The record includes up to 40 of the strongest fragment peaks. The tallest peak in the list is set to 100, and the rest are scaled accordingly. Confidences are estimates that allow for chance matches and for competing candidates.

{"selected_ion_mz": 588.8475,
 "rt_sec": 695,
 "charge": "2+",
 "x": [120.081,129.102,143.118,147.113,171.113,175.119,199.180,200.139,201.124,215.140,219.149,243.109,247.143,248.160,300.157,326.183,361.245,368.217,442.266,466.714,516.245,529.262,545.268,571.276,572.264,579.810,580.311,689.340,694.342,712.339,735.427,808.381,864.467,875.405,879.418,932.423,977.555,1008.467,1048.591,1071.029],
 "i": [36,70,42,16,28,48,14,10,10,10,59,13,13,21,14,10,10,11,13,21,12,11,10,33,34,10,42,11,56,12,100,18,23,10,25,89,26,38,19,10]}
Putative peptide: KALEPVLNHR (confidence 0.99)
PTMs: none | Molecular formula: C52H89N17O14 | Theoretical neutral mass: 1175.6775 Da | Error: +2.5 ppm | Backbone bonds with an ion: 5 of 9 | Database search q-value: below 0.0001 | Protein match: ATPase associated with various cellular activities AAA_3 (Celly_0211, F0RGM1) | Taxon: Cellulophaga lytica
Marked peaks: y1 (175.119), y6 (735.427), y6^2+ (368.217), y7 (864.467), y8 (977.555), y9 (1048.591), b2 (200.139), b4 (442.266)
Likely interfering peptide: AVEANPETYGK [z=2] - y1 (147.113), b2 (171.113), b3 (300.157), y6 (694.342), y7 (808.381), y8 (879.418), y9 (1008.467)

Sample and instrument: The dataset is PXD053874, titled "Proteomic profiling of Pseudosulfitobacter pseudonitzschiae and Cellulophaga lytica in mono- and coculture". Species in the dataset: Cellulophaga lytica and Pseudosulfitobacter pseudonitzschiae. Recorded for this sample: material: cells from agar colonies; medium: RMAR agar (1.2% agar). Enzyme used for proteolysis: trypsin. Data were collected with HCD fragmentation on Orbitrap Exploris 480.